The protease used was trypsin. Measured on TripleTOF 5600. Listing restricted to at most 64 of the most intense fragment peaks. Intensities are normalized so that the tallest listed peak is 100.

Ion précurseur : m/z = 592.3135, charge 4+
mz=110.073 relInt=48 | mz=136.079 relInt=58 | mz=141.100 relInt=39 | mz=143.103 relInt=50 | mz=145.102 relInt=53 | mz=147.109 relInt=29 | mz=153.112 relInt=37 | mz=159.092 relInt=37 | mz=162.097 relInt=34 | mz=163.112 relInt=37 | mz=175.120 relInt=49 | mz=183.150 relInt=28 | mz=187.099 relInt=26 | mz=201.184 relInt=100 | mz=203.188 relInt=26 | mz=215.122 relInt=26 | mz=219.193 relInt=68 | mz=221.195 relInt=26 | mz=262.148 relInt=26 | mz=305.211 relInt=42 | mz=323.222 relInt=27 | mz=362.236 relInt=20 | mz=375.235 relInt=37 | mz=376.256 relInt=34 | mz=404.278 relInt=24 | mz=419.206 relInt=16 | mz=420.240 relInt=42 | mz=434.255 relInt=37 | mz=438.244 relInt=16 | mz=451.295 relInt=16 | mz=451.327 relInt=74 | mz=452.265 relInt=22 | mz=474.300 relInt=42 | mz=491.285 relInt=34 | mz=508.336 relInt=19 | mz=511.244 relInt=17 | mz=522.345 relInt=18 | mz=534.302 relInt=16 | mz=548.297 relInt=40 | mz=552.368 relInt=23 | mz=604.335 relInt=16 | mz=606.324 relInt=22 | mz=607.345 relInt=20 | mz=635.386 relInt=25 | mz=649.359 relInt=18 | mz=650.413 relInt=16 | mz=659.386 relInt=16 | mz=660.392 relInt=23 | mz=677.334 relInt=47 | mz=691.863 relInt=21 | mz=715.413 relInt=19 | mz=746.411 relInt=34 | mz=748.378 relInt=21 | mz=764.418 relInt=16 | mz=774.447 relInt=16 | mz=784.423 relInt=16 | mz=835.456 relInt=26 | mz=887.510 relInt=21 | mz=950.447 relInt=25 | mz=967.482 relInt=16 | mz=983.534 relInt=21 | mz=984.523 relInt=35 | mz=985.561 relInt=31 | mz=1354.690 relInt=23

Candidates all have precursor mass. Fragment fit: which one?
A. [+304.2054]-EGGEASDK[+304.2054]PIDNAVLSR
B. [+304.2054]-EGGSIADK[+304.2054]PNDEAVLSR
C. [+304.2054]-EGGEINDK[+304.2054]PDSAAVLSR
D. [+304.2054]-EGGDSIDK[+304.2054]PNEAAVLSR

A
Looking at matched b and y ions, we get 13 for A, 7 for B, 8 for C and 7 for D.

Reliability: almost certain, 99%
Identified fragments:
175.120	y1
262.148	y2
305.211	whole tag
375.235	y3
434.255	b1
474.300	y4
491.285	b2
548.297	b3
659.386	y6
677.334	b4
691.863	b8²⁺
748.378	b5
887.510	y8
950.447	b7